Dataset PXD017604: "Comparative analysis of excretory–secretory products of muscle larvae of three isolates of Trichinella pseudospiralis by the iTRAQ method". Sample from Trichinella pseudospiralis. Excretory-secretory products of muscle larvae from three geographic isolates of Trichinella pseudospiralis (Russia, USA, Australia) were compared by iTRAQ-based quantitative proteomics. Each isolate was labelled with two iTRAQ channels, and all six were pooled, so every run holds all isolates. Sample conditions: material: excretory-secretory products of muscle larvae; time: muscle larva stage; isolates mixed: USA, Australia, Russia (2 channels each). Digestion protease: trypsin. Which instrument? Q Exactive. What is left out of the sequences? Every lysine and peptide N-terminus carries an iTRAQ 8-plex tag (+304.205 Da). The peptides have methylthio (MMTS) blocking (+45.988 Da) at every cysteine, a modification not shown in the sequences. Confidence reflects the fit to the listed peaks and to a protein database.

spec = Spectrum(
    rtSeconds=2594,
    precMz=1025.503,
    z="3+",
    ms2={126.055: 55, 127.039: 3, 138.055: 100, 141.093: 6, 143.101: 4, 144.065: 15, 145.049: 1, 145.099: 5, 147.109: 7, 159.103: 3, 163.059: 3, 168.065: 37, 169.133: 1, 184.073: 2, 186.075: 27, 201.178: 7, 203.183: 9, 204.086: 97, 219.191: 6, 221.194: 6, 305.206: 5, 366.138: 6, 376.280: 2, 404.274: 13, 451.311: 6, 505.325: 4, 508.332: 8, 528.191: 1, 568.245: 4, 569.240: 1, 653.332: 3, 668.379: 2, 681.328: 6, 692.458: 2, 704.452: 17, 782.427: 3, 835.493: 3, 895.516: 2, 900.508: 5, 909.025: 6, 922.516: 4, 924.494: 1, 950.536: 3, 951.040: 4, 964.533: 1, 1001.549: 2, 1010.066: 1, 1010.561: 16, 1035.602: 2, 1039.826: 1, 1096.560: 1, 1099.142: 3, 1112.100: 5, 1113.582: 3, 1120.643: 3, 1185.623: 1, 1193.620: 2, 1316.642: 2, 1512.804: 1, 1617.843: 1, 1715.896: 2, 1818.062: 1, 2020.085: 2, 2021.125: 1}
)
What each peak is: 451.311 y1 +K | 508.332 y2 +G | 704.452 y4 +PV | 835.493 y5 +M | 922.516 y6 +S | 1035.602 y7 +L | 404.274 b1 +V | 505.325 b2 +T | 668.379 b3 +Y | 782.427 b4 +N | 895.516 b5 +L | 1113.582 b7 +SM | 964.533 b6-H2O | 1096.560 b7-NH3 | 1193.620 b8-NH3 | 376.280 a1 | 138.055 HexNAc fragment | 144.065 HexNAc fragment | 168.065 HexNAc-2H2O | 186.075 HexNAc-H2O | 204.086 HexNAc | 366.138 HexHexNAc | 528.191 Hex2HexNAc | 909.025 Y0^2+ | 1010.561 Y1^2+ | 1112.100 Y2^2+ | 2020.085 Y1 | 305.206 cleaved tag
Likeliest peptide: VTYN[Glycan:HexNAc3Hex4]LSMPVGK
Certainty: 0.90
Alternatives: nothing close
Modified residues: an N-glycan of composition HexNAc3Hex4 on N4 | Elemental formula: C116[13C]14H216N22[15N]2O57S | Share of listed intensity explained: 70% | Cleavages seen: 9 of 10 | Precursor neutral mass: 3073.487 Da | Order not shown by the fragments: P8-V9